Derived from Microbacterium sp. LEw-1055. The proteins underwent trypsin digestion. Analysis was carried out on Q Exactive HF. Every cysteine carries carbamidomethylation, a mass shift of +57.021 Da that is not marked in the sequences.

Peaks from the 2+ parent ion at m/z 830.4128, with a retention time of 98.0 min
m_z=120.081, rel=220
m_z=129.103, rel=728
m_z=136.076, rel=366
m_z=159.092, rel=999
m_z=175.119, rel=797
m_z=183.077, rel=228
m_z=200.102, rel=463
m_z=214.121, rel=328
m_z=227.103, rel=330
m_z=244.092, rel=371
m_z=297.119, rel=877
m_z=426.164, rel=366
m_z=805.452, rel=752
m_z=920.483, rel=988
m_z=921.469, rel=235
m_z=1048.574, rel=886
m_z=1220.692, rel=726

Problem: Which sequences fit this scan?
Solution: (pyro)-QANEWKDGEALFLR
P(correct): 0.99

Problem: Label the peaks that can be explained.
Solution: 175.119 -> y1, 805.452 -> y7, 920.483 -> y8, 1048.574 -> y9, 183.077 -> b2, 297.119 -> b3, 426.164 -> b4, 244.092 -> NE internal, 120.081 -> Imm-F, 159.092 -> Imm-W